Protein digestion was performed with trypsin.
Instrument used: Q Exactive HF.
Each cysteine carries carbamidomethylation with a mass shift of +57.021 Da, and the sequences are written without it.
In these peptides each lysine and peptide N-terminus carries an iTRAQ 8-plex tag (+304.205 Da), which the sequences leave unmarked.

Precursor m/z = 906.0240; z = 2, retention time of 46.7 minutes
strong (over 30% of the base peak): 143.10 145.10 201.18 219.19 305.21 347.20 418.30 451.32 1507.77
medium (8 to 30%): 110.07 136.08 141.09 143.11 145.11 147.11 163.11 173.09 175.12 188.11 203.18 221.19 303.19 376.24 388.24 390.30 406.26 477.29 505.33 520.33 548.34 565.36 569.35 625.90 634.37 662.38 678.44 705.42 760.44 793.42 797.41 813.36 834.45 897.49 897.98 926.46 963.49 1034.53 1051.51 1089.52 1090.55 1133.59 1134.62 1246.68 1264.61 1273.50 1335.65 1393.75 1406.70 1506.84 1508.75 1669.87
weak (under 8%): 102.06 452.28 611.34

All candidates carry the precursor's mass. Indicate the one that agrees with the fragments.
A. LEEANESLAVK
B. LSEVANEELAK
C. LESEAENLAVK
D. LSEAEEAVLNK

D, LSEAEEAVLNK. b and y ions matched to peaks: 3 for A, 5 for B, 6 for C and 13 for D.

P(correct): 0.99
Matched peaks: 418.30 b1; 451.32 y1; 305.21 tag ion; 1034.53 b7; 634.37 b3; 1133.59 b8; 565.36 y2; 963.49 b6; 834.45 b5; 678.44 y3; 705.42 b4; 548.34 y2-17; 1393.75 y10; 505.33 b2; 390.30 a1; 1246.68 b9; 102.06 imm. E